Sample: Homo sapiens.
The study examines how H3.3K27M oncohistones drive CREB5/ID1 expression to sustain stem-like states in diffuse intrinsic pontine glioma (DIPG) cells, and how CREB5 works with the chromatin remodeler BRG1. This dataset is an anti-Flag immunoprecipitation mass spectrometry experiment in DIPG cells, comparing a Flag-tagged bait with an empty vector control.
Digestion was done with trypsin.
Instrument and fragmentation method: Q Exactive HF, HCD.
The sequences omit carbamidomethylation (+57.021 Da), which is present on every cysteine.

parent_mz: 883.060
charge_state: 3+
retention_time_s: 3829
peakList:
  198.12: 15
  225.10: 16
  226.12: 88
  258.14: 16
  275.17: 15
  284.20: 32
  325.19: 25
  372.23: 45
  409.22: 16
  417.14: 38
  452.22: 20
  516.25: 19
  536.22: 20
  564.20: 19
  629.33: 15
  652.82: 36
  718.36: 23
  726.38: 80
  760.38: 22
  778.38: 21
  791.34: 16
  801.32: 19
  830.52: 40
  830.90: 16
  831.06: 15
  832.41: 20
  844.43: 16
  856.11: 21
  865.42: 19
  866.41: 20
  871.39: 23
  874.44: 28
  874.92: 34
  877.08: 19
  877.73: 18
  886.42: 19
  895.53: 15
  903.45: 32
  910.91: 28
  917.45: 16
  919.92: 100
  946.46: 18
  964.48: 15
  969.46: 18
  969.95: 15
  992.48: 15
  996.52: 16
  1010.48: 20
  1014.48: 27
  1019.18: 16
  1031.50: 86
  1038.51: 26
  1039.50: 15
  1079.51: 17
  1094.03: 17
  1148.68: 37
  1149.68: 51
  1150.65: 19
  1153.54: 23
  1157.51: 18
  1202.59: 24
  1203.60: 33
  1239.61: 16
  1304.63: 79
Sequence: QTM[+15.9949]GFEVPGVSSEEN[+0.9840]GHSFHTPQK
Reliability: fairly high
Next best: none close
PTMs: oxidation on M3 and deamidation on N15
Elemental formula: C113H167N31O41S
Matched intensity: 21%
Protein match: HBS1-like protein (HBS1L, Q9Y450)
Position in protein: 172-195
Organism: Homo sapiens
Residues whose order the peaks leave open: Q1-E6, G9-E14, G16-H17, S18-T21, Q23-K24
Ion assignments: 919.92 (y17^2), 372.23 (y3), 417.14 (b4-17), 910.91 (y17-18^2), 1038.51 (y9), 871.39 (y16^2), 1153.54 (y10), 969.46 (y18^2), 844.43 (y7), 258.14 (y2-17), 791.34 (b7-18), 275.17 (y2)